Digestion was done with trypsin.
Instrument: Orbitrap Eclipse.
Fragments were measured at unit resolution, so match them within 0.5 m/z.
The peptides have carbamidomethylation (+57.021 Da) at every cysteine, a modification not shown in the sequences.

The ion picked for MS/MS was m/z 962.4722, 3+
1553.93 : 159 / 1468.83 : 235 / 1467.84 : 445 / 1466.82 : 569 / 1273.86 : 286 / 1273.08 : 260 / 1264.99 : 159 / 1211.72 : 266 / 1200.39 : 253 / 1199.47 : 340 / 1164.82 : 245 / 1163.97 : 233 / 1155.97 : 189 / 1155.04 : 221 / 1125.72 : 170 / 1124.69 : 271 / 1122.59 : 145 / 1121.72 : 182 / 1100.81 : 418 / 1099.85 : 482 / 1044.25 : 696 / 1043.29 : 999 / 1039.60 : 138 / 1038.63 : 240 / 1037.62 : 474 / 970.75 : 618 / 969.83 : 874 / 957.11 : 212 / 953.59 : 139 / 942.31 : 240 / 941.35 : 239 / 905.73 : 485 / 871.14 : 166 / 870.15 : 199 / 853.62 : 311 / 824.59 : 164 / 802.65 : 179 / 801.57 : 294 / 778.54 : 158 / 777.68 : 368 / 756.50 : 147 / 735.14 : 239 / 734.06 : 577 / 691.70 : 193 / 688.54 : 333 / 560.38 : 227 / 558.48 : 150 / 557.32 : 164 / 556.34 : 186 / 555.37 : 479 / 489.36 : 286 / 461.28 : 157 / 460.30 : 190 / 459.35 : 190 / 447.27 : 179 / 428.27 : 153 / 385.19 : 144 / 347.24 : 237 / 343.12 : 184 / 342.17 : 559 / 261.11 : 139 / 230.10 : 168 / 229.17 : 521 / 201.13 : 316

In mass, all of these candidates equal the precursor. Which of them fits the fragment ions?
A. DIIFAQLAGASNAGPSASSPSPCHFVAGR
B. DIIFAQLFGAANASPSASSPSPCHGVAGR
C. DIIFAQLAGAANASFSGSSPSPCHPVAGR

DIIFAQLFGAANASPSASSPSPCHGVAGR, listed as B. How many b and y ions does each candidate match? 13 for A, 27 for B and 14 for C.

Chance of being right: 0.99
Assigned peaks: 201.13 [a2]; 229.17 [b2]; 459.35 [y5]; 489.36 [b4]; 560.38 [b5]; 688.54 [b6]; 734.06 [y15++]; 756.50 [y7]; 777.68 [y16++]; 801.57 [b7]; 853.62 [y8]; 870.15 [y18++]; 905.73 [y19++]; 941.35 [y20++]; 969.83 [y21++]; 1037.62 [y10]; 1038.63 [y10 iso1]; 1043.29 [y22++]; 1099.85 [y23++]; 1124.69 [y11]; 1125.72 [y11 iso1]; 1163.97 [y24++]; 1199.47 [y25++]; 1211.72 [y12]; 1273.08 [y26++]; 1466.82 [y15]; 1467.84 [y15 iso1]; 1553.93 [y16]